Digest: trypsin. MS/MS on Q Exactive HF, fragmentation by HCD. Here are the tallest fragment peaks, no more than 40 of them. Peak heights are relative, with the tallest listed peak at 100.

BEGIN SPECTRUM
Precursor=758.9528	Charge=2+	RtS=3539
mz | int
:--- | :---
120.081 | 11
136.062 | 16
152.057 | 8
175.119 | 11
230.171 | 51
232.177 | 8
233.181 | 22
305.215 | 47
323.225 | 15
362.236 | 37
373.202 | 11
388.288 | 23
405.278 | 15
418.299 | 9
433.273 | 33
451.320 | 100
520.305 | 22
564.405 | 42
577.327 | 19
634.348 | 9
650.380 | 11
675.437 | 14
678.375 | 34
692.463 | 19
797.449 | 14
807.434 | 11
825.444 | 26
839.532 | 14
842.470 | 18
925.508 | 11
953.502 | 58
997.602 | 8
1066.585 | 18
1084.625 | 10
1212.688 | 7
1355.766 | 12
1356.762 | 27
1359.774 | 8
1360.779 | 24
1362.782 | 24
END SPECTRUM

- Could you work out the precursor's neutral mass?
  In daltons, 1515.891, from (m/z − 1.00728) × 2.

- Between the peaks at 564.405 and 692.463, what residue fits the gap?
  The step is 128.058; glutamine (Q) has residue mass 128.059 and matches it.

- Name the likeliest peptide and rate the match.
  [TMTpro]-GASGTFQLK[TMTpro] (confidence 99%)

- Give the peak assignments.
  - 451.320: y1
- 953.502: b7
- 305.215: cleaved tag
- 564.405: y2
- 362.236: b1
- 678.375: b5
- 433.273: b2
- 825.444: b6
- 520.305: b3
- 577.327: b4
- 692.463: y3
- 1066.585: b8
- 405.278: a2
- 839.532: y4
- 675.437: y3-NH3
- 797.449: a6
- 650.380: a5
- 807.434: b6-H2O
- 120.081: immonium F
- 925.508: a7
- 1084.625: y7
- 997.602: y6

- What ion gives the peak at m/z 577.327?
  Peak at m/z 577.327, assigned b4: the first 4 residues (GASG), charge 1+.

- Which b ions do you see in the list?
  b1, b2, b3, b4, b5, b6, b7 and b8.